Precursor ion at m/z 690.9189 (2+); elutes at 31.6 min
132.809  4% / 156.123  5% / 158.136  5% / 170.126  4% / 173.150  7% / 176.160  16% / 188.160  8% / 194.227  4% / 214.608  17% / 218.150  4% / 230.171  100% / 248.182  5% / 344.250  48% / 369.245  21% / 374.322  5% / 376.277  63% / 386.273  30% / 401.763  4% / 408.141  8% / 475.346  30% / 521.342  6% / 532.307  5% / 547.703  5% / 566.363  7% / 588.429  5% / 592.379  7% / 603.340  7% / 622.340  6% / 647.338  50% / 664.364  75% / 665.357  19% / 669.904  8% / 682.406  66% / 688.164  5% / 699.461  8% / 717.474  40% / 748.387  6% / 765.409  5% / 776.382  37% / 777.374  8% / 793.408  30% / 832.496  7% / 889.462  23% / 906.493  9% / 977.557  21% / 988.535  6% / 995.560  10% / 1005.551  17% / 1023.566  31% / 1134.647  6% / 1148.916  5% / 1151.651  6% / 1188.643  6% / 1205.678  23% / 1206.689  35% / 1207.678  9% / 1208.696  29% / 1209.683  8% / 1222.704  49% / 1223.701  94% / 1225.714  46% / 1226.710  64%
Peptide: (tmt)-RYDEIVK(tmt)
Conf.: 99%
Mods: a TMT 6/10/11-plex tag on the N-terminus and a TMT 6/10/11-plex tag on K7
Elemental formula: C57[13C]8H107N13[15N]2O17
Calculated monoisotopic mass: 1379.8178 Da
Share of listed intensity explained: 50%
Cleavages seen: 6 of 6
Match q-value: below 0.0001
Neutral mass: 1379.823 Da
Order not fixed by the main ion series: none
Marked peaks: tag ion = 230.171, y1 = 376.277, b1 = 386.273, int(YDE) = 408.141, y2 = 475.346, a2 = 521.342, b2-NH3 = 532.307, y3 = 588.429, b3-NH3 = 647.338, b3 = 664.364, precursor-NH3++ = 682.406, y4-H2O = 699.461, y4 = 717.474, a4 = 765.409, b4-NH3 = 776.382, b4 = 793.408, y5 = 832.496, b5-NH3 = 889.462, b5 = 906.493, y6-H2O = 977.557, b6-NH3 = 988.535, y6 = 995.560, b6 = 1005.551

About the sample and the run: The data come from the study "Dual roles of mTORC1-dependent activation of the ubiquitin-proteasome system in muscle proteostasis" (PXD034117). This one is from Mus musculus. Experimental condition: material: skeletal muscle. The sample was digested using trypsin. Source instrument: Q Exactive HF.